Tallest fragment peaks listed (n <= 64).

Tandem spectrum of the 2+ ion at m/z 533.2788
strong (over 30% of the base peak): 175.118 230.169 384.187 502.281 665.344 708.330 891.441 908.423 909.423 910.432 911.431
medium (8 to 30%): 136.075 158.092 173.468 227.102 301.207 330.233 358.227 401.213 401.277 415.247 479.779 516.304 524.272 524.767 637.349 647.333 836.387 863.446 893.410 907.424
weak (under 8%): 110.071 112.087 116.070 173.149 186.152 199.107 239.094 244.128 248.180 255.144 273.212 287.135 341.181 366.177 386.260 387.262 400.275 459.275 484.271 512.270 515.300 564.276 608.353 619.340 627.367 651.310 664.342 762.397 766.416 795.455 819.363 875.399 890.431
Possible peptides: {"(tmt)-QGSYPER": "99%"}
Molecular formula: C43[13C]4H73N12[15N]O15 | Matched intensity: 51% | Bonds covered: 6 of 6 | Organism: Chaetomium thermophilum
Explained peaks:
- y1, 175.12
- y3, 401.21
- y4, 564.28
- y5, 651.31
- y6, 708.33
- b1, 358.23
- b2, 415.25
- b3, 502.28
- b4, 665.34
- b5, 762.40
- b6, 891.44
- y1-NH3, 158.09
- y2-NH3, 287.14
- y3-NH3, 384.19
- b3-H2O, 484.27
- b4-H2O, 647.33
- a1, 330.23
- a4, 637.35
- a6, 863.45
- p-H2O^2, 524.27
- p-NH3^2, 524.77
- int(PE-CO), 199.11
- int(PE), 227.10
- immonium R-NH3, 112.09
- immonium Y, 136.08
- intact tag, 230.17
Probably mixed in: (tmt)-ASAPAPAPR [z=2] - b3 459.28, y6 608.35, b5 627.37, y8 766.42, b7 795.46

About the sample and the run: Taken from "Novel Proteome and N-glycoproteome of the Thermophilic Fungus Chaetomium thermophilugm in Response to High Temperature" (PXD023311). The sample was obtained from Thermochaetoides thermophila. Experimental condition: strain: CGMCC 3.17990; material: mycelium; medium: CCM medium; time: 3 days growth; temperature: 30, 50 and 55 °C mixed in one TMT set; fraction: 7. The digest was prepared with trypsin. The mass spectrometer used was Q Exactive Plus, with HCD as the fragmentation method.